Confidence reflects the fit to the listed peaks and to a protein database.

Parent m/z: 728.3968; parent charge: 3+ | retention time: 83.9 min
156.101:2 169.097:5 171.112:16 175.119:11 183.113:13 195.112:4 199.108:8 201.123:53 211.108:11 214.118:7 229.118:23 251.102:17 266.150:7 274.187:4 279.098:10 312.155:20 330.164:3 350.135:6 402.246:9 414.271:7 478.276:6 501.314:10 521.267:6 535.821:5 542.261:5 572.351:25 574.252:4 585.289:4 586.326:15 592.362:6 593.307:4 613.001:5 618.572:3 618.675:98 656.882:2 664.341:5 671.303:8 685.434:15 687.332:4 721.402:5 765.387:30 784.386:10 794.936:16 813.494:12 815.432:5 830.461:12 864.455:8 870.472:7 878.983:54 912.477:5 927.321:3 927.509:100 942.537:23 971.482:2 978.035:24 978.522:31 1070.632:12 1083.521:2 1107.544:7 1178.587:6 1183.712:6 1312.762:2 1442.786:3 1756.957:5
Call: EVTPPAFEEIKEQLAVQVR, 99%
Modifications: none | Formula: C98H159N25O31 | Error: +2.4 ppm | Intensity explained: 74% | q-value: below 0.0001
Explained peaks:
mz,ion
175.119,y_1
274.187,y_2
402.246,y_3
501.314,y_4
572.351,y_5
685.434,y_6
813.494,y_7
942.537,y_8
1070.632,y_9
535.821,y_9^2
1183.712,y_10
592.362,y_10^2
1312.762,y_11
656.882,y_11^2
721.402,y_12^2
794.936,y_13^2
830.461,y_14^2
1756.957,y_15
878.983,y_15^2
927.509,y_16^2
618.675,y_16^3
978.035,y_17^2
229.118,b_2
330.164,b_3
870.472,y_15-NH3^2
211.108,b_2-H2O
312.155,b_3-H2O
201.123,a_2
169.097,int. PA
171.112,int. AV
195.112,int. PP
199.108,int. TP
266.150,int. PPA
542.261,int. PPAFE
574.252,int. PAFEE
671.303,int. PPAFEE
687.332,int. PAFEEI

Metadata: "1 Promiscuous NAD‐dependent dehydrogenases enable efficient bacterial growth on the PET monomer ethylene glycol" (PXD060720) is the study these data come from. Species sampled: Paracoccus denitrificans SD1. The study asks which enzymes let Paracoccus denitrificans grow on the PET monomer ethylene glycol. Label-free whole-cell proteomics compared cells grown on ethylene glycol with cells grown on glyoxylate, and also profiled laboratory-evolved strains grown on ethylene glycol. Cell pellets lysed in detergent with heat and sonication, reduced (TCEP), alkylated (iodoacetamide), SP3 cleanup and tryptic digest, C18 desalting; nanoLC C18 reversed-phase, Orbitrap, data-independent acquisition. Sample details: material: cells. Proteins were digested with trypsin. Which instrument and fragmentation? Orbitrap Exploris 480 and HCD.